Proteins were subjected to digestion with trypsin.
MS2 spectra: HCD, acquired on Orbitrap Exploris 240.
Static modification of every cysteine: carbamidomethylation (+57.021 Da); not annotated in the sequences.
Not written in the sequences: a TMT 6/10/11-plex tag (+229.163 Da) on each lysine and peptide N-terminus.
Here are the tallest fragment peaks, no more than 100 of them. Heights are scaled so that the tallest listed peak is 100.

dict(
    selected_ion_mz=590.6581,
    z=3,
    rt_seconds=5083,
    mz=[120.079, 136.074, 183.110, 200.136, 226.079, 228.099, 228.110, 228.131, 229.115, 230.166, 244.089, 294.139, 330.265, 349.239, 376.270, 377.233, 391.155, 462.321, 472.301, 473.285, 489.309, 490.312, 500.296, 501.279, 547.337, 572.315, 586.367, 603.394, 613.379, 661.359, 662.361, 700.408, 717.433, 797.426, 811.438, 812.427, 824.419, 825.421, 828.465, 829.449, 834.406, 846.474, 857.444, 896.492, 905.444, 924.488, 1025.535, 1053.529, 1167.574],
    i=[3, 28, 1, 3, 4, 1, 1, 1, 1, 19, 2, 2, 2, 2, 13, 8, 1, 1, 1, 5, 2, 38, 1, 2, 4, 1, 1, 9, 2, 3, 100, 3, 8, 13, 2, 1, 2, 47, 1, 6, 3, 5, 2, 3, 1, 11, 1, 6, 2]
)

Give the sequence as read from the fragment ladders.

For the precursor at m/z 590.6581 in charge state 3+, the neutral mass is 1768.952 Da.

With water plus a proton (19.018) as the starting point, the y ladder from the C-terminus reads:
y1 376.270: +357.252 = K(+229.16)
y2 490.312: +114.042 = N
y3 603.394: +113.082 = L/I
y4 717.433: +114.039 = N
y5 846.474: +129.041 = E
What remains between the final y ion and the whole peptide (MH+)? 923.49 = a stretch that the mass alone does not identify

b ladder (N-terminus first), start = proton (1.007):
b1 377.233: +376.226 = F with the terminal +229.16
b3 547.337: +170.104 = a gap (could be A + V, or G + L/I, in either order)
b4 662.361: +115.024 = D
b5 825.421: +163.060 = Y
b6 924.488: +99.067 = V
b7 1053.529: +129.041 = E
b8 1167.574: +114.045 = N
MH+ less water exceeds the last b ion by 584.38, corresponding to a stretch that the mass alone does not identify

Sequence with mass gaps: F(170.104 Da)DYVENLNK. L is written for L/I.

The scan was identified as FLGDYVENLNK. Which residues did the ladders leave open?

170.104: LG, 170.106 by calculation
Whole peptide: calculated 1768.977 Da, measured 1768.952.

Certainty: very high, 99%
Peaks accounted for:
m/z 662.361: b4
m/z 825.421: b5
m/z 490.312: y2
m/z 136.074: immonium Y
m/z 230.166: cleaved tag
m/z 376.270: y1
m/z 797.426: a5
m/z 924.488: b6
m/z 603.394: y3
m/z 717.433: y4
m/z 377.233: b1
m/z 829.449: y5-NH3
m/z 1053.529: b7
m/z 473.285: y2-NH3
m/z 846.474: y5
m/z 547.337: b3
m/z 226.079: int. EN-H2O
m/z 200.136: int. NL-CO
m/z 896.492: a6
m/z 700.408: y4-NH3
m/z 120.079: immonium F
m/z 1167.574: b8
m/z 244.089: int. EN
m/z 349.239: a1
m/z 472.301: b2-H2O
m/z 462.321: a2
m/z 586.367: y3-NH3
m/z 1025.535: a7
m/z 229.115: int. VE
m/z 828.465: y5-H2O
m/z 228.131: int. NL